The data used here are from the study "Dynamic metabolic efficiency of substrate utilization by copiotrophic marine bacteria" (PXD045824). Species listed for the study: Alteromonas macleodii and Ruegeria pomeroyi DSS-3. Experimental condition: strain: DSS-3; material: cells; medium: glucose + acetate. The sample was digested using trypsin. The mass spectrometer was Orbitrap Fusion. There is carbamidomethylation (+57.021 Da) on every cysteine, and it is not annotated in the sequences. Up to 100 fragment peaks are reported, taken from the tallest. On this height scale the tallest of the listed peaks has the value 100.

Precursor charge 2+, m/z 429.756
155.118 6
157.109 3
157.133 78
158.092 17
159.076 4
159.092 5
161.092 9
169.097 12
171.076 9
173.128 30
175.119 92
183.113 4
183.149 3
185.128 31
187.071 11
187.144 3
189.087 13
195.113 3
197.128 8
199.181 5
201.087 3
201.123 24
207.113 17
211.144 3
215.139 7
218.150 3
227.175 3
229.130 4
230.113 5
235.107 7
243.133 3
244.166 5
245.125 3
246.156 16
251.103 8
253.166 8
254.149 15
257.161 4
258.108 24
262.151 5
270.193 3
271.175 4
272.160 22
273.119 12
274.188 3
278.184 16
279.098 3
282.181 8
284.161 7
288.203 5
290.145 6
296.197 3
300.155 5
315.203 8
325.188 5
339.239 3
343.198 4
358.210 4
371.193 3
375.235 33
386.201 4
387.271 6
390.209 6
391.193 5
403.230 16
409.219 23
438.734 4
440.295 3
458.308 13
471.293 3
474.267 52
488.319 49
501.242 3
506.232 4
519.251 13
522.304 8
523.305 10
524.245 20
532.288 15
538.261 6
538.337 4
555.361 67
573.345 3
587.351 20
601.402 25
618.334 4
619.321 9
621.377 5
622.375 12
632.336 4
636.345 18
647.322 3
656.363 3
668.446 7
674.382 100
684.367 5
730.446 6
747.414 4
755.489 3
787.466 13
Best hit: ALSLAIDR
Reliability: 99%
Molecular formula: C37H67N11O12; Intensity explained: 39%; Bonds covered: 7 of 7; Order not fixed by the main ion series: none
Assigned peaks: 157.11 y1-H2O, 157.13 a2, 158.09 y1-NH3, 175.12 y1, 185.13 b2, 244.17 a3, 254.15 b3-H2O, 272.16 b3, 273.12 y2-NH3, 290.15 y2, 300.16 internal AID, 386.20 y3-NH3, 403.23 y3, 474.27 y4, 587.35 y5, 674.38 y6, 787.47 y7
Probable second peptide in the scan: LRFDSKEEALDYAR (4+, m/z 428.97): 246.16 y2, 270.19 b2, 409.22 y3, 524.25 y4, 532.29 b4, 619.32 b5, 747.41 b6